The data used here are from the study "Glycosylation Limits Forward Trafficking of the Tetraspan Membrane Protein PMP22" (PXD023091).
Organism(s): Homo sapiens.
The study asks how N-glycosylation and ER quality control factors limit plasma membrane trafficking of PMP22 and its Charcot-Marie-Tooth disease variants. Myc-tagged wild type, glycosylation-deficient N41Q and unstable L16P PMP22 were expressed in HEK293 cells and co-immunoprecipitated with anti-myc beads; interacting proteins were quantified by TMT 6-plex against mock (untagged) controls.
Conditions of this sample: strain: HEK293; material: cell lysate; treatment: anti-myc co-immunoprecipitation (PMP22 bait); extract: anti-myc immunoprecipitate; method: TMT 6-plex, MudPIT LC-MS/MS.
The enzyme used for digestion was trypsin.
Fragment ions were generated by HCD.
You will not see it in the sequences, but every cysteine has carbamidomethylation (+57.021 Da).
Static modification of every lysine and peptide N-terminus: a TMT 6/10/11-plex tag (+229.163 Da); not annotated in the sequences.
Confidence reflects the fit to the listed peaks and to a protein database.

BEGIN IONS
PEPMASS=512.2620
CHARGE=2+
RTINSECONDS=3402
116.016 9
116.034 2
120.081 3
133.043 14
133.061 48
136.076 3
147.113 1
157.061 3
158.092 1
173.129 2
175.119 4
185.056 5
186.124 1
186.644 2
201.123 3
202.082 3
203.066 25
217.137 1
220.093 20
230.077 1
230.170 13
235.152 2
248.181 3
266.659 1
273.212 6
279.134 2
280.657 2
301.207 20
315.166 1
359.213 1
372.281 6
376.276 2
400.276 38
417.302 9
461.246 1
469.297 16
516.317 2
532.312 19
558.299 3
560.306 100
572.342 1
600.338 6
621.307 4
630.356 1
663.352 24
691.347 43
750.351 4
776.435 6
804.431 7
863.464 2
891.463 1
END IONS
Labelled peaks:
133.06: y_1 +N
220.09: y_2 +S
301.21: b_1 +A
400.28: b_2 +V
560.31: b_3 +C
691.35: b_4 +M
804.43: b_5 +L
891.46: b_6 +S
116.03: y_1-NH3
202.08: y_2-H2O
203.07: y_2-NH3
315.17: y_3-H2O
273.21: a_1
372.28: a_2
532.31: a_3
663.35: a_4
776.44: a_5
863.46: a_6
173.13: LS-CO internal
201.12: LS internal
133.04: immonium C(cam)
230.17: tag ion
Hits:
  AVCMLSN [0.99]
Mods: only the fixed ones
Formula: C39[13C]4H75N10[15N]O13S2
Calculated mass: 1022.5092 Da
Precursor mass error: +0.3 ppm
Explained intensity: 81%
Cleavages seen: 6 of 6
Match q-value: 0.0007
Observed mass: 1022.509 Da
Peptide ends: one end was not made by the enzyme
Residues the ladder does not order: none